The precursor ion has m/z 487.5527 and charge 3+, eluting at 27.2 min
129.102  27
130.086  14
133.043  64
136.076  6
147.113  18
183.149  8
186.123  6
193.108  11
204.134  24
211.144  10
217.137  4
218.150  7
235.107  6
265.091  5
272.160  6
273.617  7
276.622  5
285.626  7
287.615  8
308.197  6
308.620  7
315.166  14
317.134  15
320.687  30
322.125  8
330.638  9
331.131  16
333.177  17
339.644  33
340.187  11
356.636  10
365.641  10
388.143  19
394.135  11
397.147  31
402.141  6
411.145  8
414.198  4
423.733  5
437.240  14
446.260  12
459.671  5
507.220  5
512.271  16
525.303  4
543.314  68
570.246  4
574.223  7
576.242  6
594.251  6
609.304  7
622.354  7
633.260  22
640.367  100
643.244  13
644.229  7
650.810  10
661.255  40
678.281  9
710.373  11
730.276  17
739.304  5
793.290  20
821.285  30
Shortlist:
- C(cam)PRC(cam)SC(cam)PPLEGK | 99%
Monoisotopic mass: 1459.6370 Da
Mass error: -0.5 ppm
Intensity explained: 69%
Backbone bonds with an ion: 9 of 11
Organism: Trichoplusia ni
Observed mass: 1459.636 Da
Order taken from the database: P2-C4
Marked peaks: y1 +K (147.113), y2 +G (204.134), y3 +E (333.177), y4 +L (446.260), y5 +P (543.314), y5++ (272.160), y6 +P (640.367), y6++ (320.687), y11++ (650.810), b4 (574.223), b4++ (287.615), b5 +S (661.255), b5++ (331.131), b6 +C(cam) (821.285), b6++ (411.145), b7++ +P (459.671), y1-H2O (129.102), y1-NH3 (130.086), y2-H2O (186.123), y3-H2O (315.166), y5-H2O (525.303), y6-H2O (622.354), b5-H2O (643.244), b5-NH3 (644.229), b5-H2O++ (322.125), b6-H2O++ (402.141), a1 (133.043), a5 (633.260), a6 (793.290), internal PL-CO (183.149), internal PL (211.144), internal PPL (308.197), internal PLE (340.187), internal PPLE (437.240)

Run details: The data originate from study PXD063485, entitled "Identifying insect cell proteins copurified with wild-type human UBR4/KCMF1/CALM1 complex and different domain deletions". Source organism: Trichoplusia ni. Experimental condition: strain: High Five cells; material: purified recombinant human UBR4/KCMF1/CALM1 complex with copurified insect proteins; extract: HisTrap affinity and size-exclusion purification. The protein sample was treated with trypsin for digestion. Fragmentation by HCD; spectra measured on Orbitrap Exploris 480.